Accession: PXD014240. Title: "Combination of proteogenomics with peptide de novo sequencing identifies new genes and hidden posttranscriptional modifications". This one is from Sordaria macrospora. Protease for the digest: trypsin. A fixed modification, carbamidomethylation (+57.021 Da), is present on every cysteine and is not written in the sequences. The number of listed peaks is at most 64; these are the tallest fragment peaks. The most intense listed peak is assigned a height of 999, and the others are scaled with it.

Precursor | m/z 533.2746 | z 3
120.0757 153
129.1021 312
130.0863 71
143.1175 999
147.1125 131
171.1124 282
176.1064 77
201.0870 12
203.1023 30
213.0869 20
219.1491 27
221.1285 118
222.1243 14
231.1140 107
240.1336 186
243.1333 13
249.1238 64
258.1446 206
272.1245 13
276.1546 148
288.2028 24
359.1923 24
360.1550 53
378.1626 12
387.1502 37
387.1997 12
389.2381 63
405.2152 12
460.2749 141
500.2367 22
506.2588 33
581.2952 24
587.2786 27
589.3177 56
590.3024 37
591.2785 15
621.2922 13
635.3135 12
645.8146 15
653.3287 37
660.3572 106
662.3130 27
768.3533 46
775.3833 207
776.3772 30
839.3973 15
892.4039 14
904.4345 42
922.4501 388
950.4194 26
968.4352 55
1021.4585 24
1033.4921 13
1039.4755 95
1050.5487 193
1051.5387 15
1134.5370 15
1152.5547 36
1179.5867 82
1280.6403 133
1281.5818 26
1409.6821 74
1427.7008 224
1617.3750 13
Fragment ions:
* 129.1021 = y1-H2O
* 130.0863 = y1-NH3
* 143.1175 = a2
* 147.1125 = y1
* 171.1124 = b2
* 201.0870 = AE internal
* 221.1285 = FT-CO internal
* 231.1140 = FT-H2O internal
* 243.1333 = IE internal
* 249.1238 = FT internal
* 258.1446 = y2-H2O
* 272.1245 = AEA internal
* 276.1546 = y2
* 359.1923 = TEK internal
* 360.1550 = FTE-H2O internal
* 378.1626 = FTE internal
* 387.1502 = DAEA internal
* 387.1997 = EKF-H2O internal
* 389.2381 = y3
* 405.2152 = EKF internal
* 460.2749 = y4
* 506.2588 = FTEK internal
* 581.2952 = y10-H2O²⁺
* 589.3177 = y5
* 590.3024 = y10²⁺
* 660.3572 = y6
* 775.3833 = y7
* 904.4345 = y8-H2O
* 922.4501 = y8
* 1050.5487 = y9
* 1179.5867 = y10
* 1280.6403 = y11
* 1409.6821 = y12-H2O
* 1427.7008 = y12
Plausible peptides:
* AVFTEKFDAEAIEK [very strong, 99%]
Molecular formula: C73H112N16O24 | Calculated monoisotopic mass: 1596.8035 Da | Error: -1.0 ppm | Backbone bonds with an ion: 12 of 13 | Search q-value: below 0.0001 | Source protein: Protein disulfide-isomerase (SMACR_00384, A0A8S8ZR77) | Organism: Sordaria macrospora | Measured neutral mass: 1596.802 Da | Residues whose order the peaks leave open: A1-V2